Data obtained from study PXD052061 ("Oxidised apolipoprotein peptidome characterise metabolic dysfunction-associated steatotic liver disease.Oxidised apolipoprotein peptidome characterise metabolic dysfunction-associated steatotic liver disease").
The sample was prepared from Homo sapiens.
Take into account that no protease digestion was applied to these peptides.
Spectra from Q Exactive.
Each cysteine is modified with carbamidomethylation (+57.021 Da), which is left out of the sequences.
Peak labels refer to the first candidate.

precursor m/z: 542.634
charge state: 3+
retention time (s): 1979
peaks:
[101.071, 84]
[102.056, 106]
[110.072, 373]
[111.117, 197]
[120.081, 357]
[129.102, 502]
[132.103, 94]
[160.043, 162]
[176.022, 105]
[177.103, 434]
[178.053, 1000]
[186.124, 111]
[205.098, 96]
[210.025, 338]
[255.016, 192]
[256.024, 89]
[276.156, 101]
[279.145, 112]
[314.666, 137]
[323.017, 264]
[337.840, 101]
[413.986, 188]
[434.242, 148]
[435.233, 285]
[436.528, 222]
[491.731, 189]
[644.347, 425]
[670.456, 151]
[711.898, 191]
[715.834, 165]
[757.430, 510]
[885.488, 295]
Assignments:
- 101.071: immonium Q
- 110.072: immonium H
- 120.081: immonium F
- 132.103: y1
- 177.103: a2
- 205.098: b2
- 279.145: b5(2+)
- 314.666: b6(2+)
- 435.233: b8(2+)
- 644.347: y5
- 757.430: y6
- 885.488: y7
Candidate peptides:
1. GFKSHALQLNNRQI [near certain, 99%]
Modified residues: none; Elemental formula: C71H116N24O20; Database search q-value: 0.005; Precursor neutral mass: 1624.880 Da; Order taken from the database: G1-F2, K3-H5, N10-Q13